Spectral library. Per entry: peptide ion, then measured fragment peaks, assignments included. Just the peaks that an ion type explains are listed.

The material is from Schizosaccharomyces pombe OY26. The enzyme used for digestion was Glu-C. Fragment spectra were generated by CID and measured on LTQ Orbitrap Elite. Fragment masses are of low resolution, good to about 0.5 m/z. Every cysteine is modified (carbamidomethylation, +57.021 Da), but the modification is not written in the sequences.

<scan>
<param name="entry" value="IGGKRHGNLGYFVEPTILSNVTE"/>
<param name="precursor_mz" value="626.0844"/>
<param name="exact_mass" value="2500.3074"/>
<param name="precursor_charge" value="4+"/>
<peak_mz>1077.9 920.6 864.2 855.3 785.8 765.2 752.1 718.9 700.6 680.9 662.4 651.9 650.9 549.4 510.3 462.2 249.1</peak_mz>
<intensity>10 15 15 28 95 100 86 10 27 21 15 22 12 7 14 23 10</intensity>
<ann>"b20++" "b17++" "b16++" "b16-H2O++ or b16-NH3++" "b22+++" "b14++" "b21+++" "b20+++" "b13++" "b19+++" "y6+" "b18+++" "b12++" "y5+" "b14+++" "y4+" "y2+"</ann>
</scan>
Confidence: 99%

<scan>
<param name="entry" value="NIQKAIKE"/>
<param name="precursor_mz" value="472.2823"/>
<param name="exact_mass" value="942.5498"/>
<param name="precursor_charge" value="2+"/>
<peak_mz>796.6 717.5 716.5 698.5 669.5 668.5 589.5 588.4 555.4 538.4 415.3 389.3 356.2 276.2 228.1 200.1 147.9</peak_mz>
<intensity>10 28 88 20 18 76 12 51 22 23 48 18 20 50 26 100 14</intensity>
<ann>"b7+" "y6+ iso1" "y6+" "y6-H2O+" "b6+ iso1" "b6+" "y5+ iso1" "y5+" "b5+" "b5-NH3+" "y7++" "y3+" "b3+" "y2+" "b2+" "a2+" "y1+"</ann>
</scan>
Confidence: 99%

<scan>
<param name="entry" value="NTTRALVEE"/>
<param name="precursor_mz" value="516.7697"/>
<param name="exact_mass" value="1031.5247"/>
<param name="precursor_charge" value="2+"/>
<peak_mz>886.5 885.5 867.5 818.5 817.5 799.5 757.5 756.5 738.5 716.4 658.4 657.4 560.3 544.3 473.3 459.8 443.5 376.2 277.1 216.2 148.1</peak_mz>
<intensity>12 33 6 7 18 6 34 100 11 7 10 50 5 7 9 4 14 18 20 8 5</intensity>
<ann>"b8+ iso1" "b8+" "b8-H2O+" "y7+ iso1" "y7+" "y7-H2O+" "b7+ iso1" "b7+" "b7-H2O+" "y6+" "b6+ iso1" "b6+" "y5+" "b5+" "b4+" "y8++" "b8++" "y3+" "y2+" "b2+" "y1+"</ann>
</scan>
Confidence: 99%

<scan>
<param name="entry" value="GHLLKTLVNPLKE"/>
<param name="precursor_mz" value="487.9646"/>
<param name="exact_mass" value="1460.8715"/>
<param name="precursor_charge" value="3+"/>
<peak_mz>913.7 699.4 658.0 634.6 601.4 600.4 593.9 582.3 577.9 549.3 521.4 457.3 431.9 421.4 382.2 308.1 290.1 276.1 195.0 148.0</peak_mz>
<intensity>11 17 7 100 16 35 18 8 35 10 9 11 12 18 7 27 8 23 34 7</intensity>
<ann>"y8+" "y6+" "b12++" "y11++" "y5+ iso1" "y5+" "b11++" "y5-H2O+" "y10++" "b5+" "y9++ or a5+" "y8++" "b8++" "b4+" "b7++" "b3+" "b3-H2O+" "y2+" "b2+" "y1+"</ann>
</scan>
Confidence: 99%

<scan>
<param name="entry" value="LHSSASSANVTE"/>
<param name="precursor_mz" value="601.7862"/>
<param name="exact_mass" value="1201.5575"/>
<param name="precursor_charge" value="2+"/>
<peak_mz>1055.5 955.5 954.5 936.4 855.4 742.3 741.4 723.3 707.4 670.3 566.3 565.3 533.3 528.4 496.2 478.0 462.1 428.3 251.3 249.1 231.2</peak_mz>
<intensity>13 39 100 4 28 5 13 5 4 7 8 6 4 66 6 40 4 9 8 53 7</intensity>
<ann>"b11+" "b10+ iso1" "b10+" "b10-H2O+" "b9+" "b8+ iso1" "b8+" "b8-H2O+" "y7+" "b7+" "b6-NH3+" "b6-H2O+" "y5+" "b11++" "b5+" "b10++" "y4+" "b9++" "b2+" "y2+" "y2-H2O+"</ann>
</scan>
Confidence: 99%